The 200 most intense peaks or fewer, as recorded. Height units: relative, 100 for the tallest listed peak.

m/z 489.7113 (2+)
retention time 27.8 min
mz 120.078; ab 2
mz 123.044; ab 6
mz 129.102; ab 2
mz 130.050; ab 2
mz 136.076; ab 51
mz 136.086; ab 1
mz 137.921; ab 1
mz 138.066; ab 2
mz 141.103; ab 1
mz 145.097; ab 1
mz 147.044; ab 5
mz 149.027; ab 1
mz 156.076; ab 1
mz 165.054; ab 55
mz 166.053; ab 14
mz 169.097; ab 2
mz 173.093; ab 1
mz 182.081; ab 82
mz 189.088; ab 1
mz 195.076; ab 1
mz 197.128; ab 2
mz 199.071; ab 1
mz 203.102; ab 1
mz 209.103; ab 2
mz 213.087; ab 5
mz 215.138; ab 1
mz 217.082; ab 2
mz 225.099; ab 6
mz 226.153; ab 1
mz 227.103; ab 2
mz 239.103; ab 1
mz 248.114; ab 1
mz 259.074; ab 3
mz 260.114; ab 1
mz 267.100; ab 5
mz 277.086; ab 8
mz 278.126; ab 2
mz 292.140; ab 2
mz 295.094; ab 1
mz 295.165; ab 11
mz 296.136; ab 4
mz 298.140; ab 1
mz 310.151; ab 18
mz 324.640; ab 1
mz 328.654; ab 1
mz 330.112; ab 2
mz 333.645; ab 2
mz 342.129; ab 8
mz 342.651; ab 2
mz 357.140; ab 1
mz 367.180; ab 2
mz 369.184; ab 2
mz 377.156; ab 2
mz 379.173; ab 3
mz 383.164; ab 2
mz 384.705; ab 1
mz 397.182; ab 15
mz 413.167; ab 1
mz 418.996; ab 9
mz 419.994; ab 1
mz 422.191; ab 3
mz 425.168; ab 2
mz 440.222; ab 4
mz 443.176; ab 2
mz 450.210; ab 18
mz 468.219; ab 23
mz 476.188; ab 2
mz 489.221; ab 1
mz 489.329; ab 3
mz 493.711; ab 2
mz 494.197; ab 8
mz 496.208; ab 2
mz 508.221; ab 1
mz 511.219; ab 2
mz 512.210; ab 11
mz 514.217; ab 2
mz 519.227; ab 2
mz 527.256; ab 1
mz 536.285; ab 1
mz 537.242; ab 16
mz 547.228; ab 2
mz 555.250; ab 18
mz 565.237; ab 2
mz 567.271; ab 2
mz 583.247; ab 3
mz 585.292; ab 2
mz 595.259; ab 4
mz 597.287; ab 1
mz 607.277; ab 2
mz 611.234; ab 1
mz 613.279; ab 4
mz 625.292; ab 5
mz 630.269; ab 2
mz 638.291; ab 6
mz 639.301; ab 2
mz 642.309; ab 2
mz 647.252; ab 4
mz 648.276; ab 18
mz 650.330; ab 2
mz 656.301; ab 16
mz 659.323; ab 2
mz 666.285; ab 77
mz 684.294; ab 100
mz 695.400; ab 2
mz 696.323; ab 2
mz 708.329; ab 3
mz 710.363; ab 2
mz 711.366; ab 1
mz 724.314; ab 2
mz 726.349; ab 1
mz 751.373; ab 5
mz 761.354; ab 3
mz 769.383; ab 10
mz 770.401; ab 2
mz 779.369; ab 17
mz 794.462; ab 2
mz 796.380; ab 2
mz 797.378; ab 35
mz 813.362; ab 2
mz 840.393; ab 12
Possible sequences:
* APEDTVAEM(+15.99) - fairly confident, 90%
Chemical formula: C39H63N9O18S | Calculated mass: 977.4012 Da | Error: +7.0 ppm | Explained intensity: 5% | Bond coverage: 7 of 8 | Protein: Microtubule-associated protein 1A (MAP1A, P78559) | Taxon: Homo sapiens | Observed mass: 977.408 Da | Order not shown by the fragments: A1-P2
Interpreted peaks: 166.053 (y(1)) | 277.086 (y(2)-18) | 613.279 (b(6)) | 514.217 (b(5)) | 585.292 (a(6)) | 496.208 (b(5)-18) | 169.097 (b(2)) | 813.362 (b(8)) | 141.103 (a(2)) | 413.167 (b(4)) | 298.140 (b(3)) | 295.094 (y(2))
Probable second peptide in the scan: TAHSASELY, charge 2, m/z 489.73; its peaks: 173.093 (b(2)) | 182.081 (y(1)) | 295.165 (y(2)) | 310.151 (b(3)) | 397.182 (b(4)) | 468.219 (b(5)) | 555.250 (b(6)) | 684.294 (b(7)) | 797.378 (b(8))

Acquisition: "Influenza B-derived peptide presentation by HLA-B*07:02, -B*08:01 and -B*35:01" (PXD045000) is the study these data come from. The sample was obtained from Homo sapiens. Recorded for this sample: strain: C1R.B*35:01; material: B-lymphoblastoid cells; genotype: transfected with HLA-B*35:01; treatment: uninfected; extract: HLA class I peptides immunopurified with W6/32 antibody; fraction: pool 1. Protease: none. Mass spectrometer: Q Exactive.